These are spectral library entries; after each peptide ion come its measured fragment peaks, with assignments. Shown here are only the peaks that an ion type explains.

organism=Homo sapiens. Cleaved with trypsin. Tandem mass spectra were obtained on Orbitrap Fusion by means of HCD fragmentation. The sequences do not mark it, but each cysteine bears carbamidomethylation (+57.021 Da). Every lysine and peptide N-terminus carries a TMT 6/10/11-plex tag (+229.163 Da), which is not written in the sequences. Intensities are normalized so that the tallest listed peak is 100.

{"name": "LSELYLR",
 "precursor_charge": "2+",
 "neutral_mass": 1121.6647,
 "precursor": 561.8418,
 "masses": [112.087,136.076,158.092,175.119,230.170,249.160,271.176,277.154,288.203,315.259,343.254,430.286,434.239,531.335,552.836,559.330,564.350,644.420,672.414,693.395,780.426,807.484,835.478,920.569,948.563],
 "heights": [6,45,14,89,47,7,23,6,5,13,22,10,9,8,13,58,32,9,88,5,40,14,100,5,27],
 "assignment": ["immonium R-NH3","immonium Y","y1-NH3","y1","whole tag","int(LY-CO)","y2-NH3","int(LY)","y2","a1","b1","b2","y3-NH3","a3","p-H2O^2","b3","y4","a4","b4","y5","y6","a5","b5","a6","b6"]}
Posterior probability: 0.99

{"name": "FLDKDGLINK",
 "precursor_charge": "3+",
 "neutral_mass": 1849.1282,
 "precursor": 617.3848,
 "masses": [120.081,230.170,376.276,377.238,490.321,539.323,567.833,568.333,603.405,605.350,623.401,624.370,680.914,681.416,737.457,773.511],
 "heights": [9,100,72,19,42,71,10,10,24,42,51,23,23,24,22,51],
 "assignment": ["immonium F","whole tag","y1","b1","b2","b5^2","b6^2","b6^2 iso1","y3","b3","y7^2","b7^2","b8^2","b8^2 iso1","y9^2","y5"]}
Posterior probability: 0.99

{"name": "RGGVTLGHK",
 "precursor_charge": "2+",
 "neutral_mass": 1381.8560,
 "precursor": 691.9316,
 "masses": [230.170,376.275,386.271,443.293,504.301,513.339,570.357,599.382,682.929,683.425,700.432,784.488,813.516,870.536,940.575,979.598,990.565,997.599,1007.595],
 "heights": [18,22,10,2,3,3,7,2,34,100,2,4,3,4,2,5,2,15,18],
 "assignment": ["whole tag","y1","b1","b2","b8^2","y2","y3","b4","p-H2O^2","p-NH3^2","b5","y5","b6","b7","y7","a8","b8-NH3","y8","b8"]}
Posterior probability: 0.90

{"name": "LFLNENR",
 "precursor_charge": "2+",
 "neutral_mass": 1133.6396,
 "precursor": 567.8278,
 "masses": [102.055,112.087,120.081,158.093,175.119,230.170,272.135,289.162,315.259,343.254,462.329,490.323,515.219,532.246,558.821,559.318,575.411,603.408,645.332,717.451,792.401,818.497,846.494,932.540,960.531],
 "heights": [13,10,11,11,60,100,27,94,24,50,8,49,8,10,9,46,6,39,14,47,57,20,72,7,20],
 "assignment": ["immonium E","immonium R-NH3","immonium F","y1-NH3","y1","whole tag","y2-NH3","y2","a1","b1","a2","b2","y4-NH3","y4","p-H2O^2","p-NH3^2","a3","b3","y5","b4","y6","a5","b5","a6","b6"]}
Posterior probability: 0.99

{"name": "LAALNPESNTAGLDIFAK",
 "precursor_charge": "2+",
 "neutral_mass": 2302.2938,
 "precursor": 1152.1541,
 "masses": [230.170,315.259,343.254,376.276,386.295,414.291,447.313,457.334,485.329,570.418,594.382,598.413,684.463,707.466,712.456,796.431,822.493,910.559,921.524,935.578,938.552,992.599,1025.583,1063.634,1139.625,1143.148,1143.645,1164.682,1240.674,1278.726,1311.715,1365.758,1368.735,1481.816,1494.806,1573.847,1579.816,1591.854,1596.841,1687.893,1688.871,1705.896,1818.979,1856.991,1890.017,1961.060],
 "heights": [33,11,28,28,5,36,21,8,62,9,32,59,12,45,100,4,18,3,3,6,15,30,8,19,9,17,43,15,10,12,8,18,5,5,6,6,3,71,17,3,4,19,9,4,6,6],
 "assignment": ["whole tag","a1","b1","y1","a2","b2","y2","a3","b3","a4","y3","b4","a5","y4","b5","y13^2","y5","a7","b7-NH3","y6","b7","y7","b8","y8","b9","p-H2O^2","p-NH3^2","y9","b10","y10","b11","y11","b12","b13","y12","y13-H2O","b14-NH3","y13","b14","y14-H2O","y14-NH3","y14","y15","b16","y16","y17"]}
Posterior probability: 0.99

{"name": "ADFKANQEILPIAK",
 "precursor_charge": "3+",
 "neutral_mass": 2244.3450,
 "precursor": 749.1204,
 "masses": [120.081,230.170,301.207,376.276,416.233,447.313,553.327,553.825,560.399,617.354,657.451,681.875,738.418,743.119,743.453,770.535,794.960,843.485,883.618,915.568,1475.831,1476.837,1588.915],
 "heights": [6,58,5,31,11,25,7,8,8,13,100,82,69,5,18,27,55,6,9,7,4,7,7],
 "assignment": ["immonium F","whole tag","b1","y1","b2","y2","b6^2","b6^2 iso1","y3","b7^2","y4","b8^2","b9^2","p-H2O^3","p-NH3^3","y5","b10^2","b11^2","y6","y12^2","b9","b9 iso1","b10"]}
Posterior probability: 0.99